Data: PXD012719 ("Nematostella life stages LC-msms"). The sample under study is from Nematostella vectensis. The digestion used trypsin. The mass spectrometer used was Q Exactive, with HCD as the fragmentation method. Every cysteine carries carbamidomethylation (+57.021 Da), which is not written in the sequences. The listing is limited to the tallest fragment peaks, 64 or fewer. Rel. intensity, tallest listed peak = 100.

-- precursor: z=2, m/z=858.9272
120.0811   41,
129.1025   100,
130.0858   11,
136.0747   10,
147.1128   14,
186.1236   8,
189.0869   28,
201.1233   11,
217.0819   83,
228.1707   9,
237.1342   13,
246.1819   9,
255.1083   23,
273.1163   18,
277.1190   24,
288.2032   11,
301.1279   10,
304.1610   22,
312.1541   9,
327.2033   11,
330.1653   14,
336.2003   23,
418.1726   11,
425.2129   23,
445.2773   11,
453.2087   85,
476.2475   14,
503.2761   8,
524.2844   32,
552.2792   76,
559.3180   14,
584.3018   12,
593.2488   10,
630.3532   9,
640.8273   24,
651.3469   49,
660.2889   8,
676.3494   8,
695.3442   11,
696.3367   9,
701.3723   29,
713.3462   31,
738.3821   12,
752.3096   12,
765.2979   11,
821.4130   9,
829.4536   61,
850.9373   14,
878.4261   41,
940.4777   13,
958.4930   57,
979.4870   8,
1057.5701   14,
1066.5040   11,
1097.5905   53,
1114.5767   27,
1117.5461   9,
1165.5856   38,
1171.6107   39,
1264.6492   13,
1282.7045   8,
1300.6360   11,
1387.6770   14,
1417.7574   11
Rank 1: SEISEGGVEGAAANAQVK - confident, 99%
PTMs: none
Calculated monoisotopic mass: 1715.8326 Da
Mass error: +4.2 ppm
Matched intensity: 38%
Source protein: Dynactin subunit 1 (NEMVEDRAFT_v1g81224, A7RGS4)
Organism: Nematostella vectensis
Observed mass: 1715.840 Da
Order not shown by the fragments: S1-E2, G10-A12, A15-Q16
Peak assignments:
120.0811   41 ?,
129.1025   100 y_1-H2O,
130.0858   11 y_1-NH3,
136.0747   10 ?,
147.1128   14 y_1,
186.1236   8 ?,
189.0869   28 a_2,
201.1233   11 ?,
217.0819   83 b_2,
228.1707   9 y_2-H2O,
237.1342   13 ?,
246.1819   9 y_2,
255.1083   23 ?,
273.1163   18 ?,
277.1190   24 ?,
288.2032   11 ?,
301.1279   10 ?,
304.1610   22 ?,
312.1541   9 b_3-H2O,
327.2033   11 ?,
330.1653   14 b_3,
336.2003   23 ?,
418.1726   11 ?,
425.2129   23 ?,
445.2773   11 y_4,
453.2087   85 ?,
476.2475   14 ?,
503.2761   8 ?,
524.2844   32 ?,
552.2792   76 ?,
559.3180   14 y_5,
584.3018   12 ?,
593.2488   10 ?,
630.3532   9 y_6,
640.8273   24 ?,
651.3469   49 ?,
660.2889   8 b_7,
676.3494   8 ?,
695.3442   11 ?,
696.3367   9 ?,
701.3723   29 ?,
713.3462   31 ?,
738.3821   12 ?,
752.3096   12 ?,
765.2979   11 ?,
821.4130   9 ?,
829.4536   61 y_9,
850.9373   14 ?,
878.4261   41 ?,
940.4777   13 y_10-H2O,
958.4930   57 y_10,
979.4870   8 ?,
1057.5701   14 y_11,
1066.5040   11 ?,
1097.5905   53 ?,
1114.5767   27 y_12,
1117.5461   9 ?,
1165.5856   38 ?,
1171.6107   39 y_13,
1264.6492   13 ?,
1282.7045   8 ?,
1300.6360   11 y_14,
1387.6770   14 y_15,
1417.7574   11 ?